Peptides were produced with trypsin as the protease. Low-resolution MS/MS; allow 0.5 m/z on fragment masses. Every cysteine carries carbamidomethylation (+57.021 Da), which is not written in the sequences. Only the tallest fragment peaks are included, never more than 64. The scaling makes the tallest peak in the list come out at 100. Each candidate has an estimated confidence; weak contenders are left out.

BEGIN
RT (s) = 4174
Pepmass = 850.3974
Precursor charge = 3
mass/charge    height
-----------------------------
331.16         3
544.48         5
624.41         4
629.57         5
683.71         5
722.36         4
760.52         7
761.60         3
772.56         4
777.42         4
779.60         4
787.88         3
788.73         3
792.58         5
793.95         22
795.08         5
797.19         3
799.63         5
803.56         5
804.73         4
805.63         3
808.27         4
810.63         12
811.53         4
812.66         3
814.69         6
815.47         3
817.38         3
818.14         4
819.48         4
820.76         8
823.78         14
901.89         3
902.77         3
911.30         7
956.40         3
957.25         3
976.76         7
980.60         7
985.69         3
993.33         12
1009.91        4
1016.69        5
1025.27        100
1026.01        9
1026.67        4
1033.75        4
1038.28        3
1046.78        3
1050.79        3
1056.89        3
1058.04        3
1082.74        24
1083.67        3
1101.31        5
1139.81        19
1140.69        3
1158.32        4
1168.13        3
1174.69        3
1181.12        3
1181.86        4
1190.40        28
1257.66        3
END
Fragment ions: 1257.66 = y(11) | 760.52 = y(13)(2+) +YV | 810.63 = y(14)(2+) +T | 1025.27 = y(18)(2+) | 1082.74 = y(19)(2+) +D | 1139.81 = y(20)(2+) +N | 1190.40 = y(21)(2+) +T | 793.95 = y(21)(3+) | 820.76 = y(22)-H2O(3+) | 993.33 = b(18)-H2O(2+)
Candidate: AVTNDPMEATYVGIHM[Oxidation]WAQAAEK - 95%
Calculated mass: 2548.1726 Da; Matched intensity: 51%; Bond coverage: 7 of 22; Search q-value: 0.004; Neutral mass: 2548.170 Da; Stretches of unproven order: A1-V2, P6-A9, Y11-V12, G13-K23